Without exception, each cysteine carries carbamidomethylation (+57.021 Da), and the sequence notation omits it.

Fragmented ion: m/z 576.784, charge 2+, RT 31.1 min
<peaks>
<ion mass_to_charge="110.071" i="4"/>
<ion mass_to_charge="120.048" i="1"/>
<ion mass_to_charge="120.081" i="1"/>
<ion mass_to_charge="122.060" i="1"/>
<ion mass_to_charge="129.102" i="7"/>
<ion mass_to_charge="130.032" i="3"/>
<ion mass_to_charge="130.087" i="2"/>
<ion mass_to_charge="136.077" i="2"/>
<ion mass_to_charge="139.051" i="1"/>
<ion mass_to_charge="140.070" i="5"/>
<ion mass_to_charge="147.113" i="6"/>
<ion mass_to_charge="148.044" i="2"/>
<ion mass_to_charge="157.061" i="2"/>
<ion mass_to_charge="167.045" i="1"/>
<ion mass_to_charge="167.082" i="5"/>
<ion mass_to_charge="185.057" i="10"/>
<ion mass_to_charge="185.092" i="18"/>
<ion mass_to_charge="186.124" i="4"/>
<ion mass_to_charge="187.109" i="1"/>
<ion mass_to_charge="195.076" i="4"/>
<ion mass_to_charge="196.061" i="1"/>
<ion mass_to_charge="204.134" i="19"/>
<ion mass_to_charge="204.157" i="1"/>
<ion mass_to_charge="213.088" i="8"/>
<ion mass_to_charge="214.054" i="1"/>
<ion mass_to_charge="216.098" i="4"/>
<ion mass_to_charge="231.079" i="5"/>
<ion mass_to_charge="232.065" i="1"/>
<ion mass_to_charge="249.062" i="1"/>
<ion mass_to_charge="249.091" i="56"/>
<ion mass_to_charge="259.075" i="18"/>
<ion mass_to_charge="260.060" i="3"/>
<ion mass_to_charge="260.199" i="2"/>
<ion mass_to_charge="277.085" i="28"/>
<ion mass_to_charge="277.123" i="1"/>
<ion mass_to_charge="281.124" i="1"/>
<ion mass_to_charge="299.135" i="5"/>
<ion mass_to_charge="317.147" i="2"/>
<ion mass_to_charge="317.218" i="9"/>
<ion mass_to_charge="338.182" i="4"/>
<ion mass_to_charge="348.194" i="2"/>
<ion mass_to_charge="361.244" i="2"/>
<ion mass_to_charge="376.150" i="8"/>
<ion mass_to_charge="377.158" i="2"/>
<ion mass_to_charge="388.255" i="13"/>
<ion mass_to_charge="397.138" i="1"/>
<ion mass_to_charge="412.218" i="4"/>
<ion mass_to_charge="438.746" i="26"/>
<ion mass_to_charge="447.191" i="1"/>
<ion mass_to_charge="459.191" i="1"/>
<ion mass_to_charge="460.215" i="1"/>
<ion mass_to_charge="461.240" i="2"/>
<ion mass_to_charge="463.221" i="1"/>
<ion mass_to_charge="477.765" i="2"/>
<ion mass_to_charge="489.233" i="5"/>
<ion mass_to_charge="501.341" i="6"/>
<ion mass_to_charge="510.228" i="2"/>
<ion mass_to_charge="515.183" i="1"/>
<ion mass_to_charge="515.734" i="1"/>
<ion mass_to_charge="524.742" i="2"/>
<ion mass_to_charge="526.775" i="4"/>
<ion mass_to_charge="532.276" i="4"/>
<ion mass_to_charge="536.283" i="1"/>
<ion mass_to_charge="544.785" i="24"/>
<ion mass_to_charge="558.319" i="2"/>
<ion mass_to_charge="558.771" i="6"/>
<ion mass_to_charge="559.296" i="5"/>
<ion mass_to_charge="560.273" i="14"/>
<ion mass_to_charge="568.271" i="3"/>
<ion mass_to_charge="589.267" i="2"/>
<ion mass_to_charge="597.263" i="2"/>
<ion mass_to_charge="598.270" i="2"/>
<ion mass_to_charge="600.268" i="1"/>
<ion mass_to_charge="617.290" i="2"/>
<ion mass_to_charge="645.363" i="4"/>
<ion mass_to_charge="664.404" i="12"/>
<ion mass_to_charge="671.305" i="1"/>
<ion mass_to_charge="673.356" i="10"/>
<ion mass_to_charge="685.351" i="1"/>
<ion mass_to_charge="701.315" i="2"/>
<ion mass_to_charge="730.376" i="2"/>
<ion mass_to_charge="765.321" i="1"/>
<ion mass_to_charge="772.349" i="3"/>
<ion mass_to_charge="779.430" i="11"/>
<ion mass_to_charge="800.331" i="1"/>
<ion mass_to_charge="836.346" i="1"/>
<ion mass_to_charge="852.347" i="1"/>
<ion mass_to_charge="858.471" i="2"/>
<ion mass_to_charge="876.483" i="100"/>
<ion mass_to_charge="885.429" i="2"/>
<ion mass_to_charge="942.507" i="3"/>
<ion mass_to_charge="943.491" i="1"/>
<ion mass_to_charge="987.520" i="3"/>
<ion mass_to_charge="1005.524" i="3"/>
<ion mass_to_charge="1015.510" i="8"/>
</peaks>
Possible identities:
1. M(ox)EPDYLALGK, 0.99
Mods: oxidation on M1 | Formula: C51H81N11O17S | Calculated monoisotopic mass: 1151.5533 Da | Bond coverage: 9 of 9
Assignments:
147.113  y1
204.134  y2
317.218  y3
388.255  y4
501.341  y5
664.404  y6
779.430  y7
876.483  y8
438.746  y8(2+)
1005.524  y9
277.085  b2
836.346  b7
129.102  y1-H2O
130.087  y1-NH3
186.124  y2-H2O
187.109  y2-NH3
858.471  y8-H2O
987.520  y9-H2O
213.088  b2-CH4SO
259.075  b2-H2O
701.315  b6-CH4SO
772.349  b7-CH4SO
120.048  a1
249.091  a2
544.785  p-CH4SO(2+)
568.271  p-NH3(2+)
348.194  int(YLA)
376.150  int(PDY)
463.221  int(DYLA)
489.233  int(PDYL)
560.273  int(PDYLA)
673.356  int(PDYLAL)
136.077  imm. Y

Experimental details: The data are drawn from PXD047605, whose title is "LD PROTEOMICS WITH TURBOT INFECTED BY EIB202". Taxon: Scophthalmus maximus. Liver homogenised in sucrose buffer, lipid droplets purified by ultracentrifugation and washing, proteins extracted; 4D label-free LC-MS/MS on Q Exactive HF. Peptides were generated by digestion with trypsin. How were the spectra acquired? On Q Exactive HF, using HCD.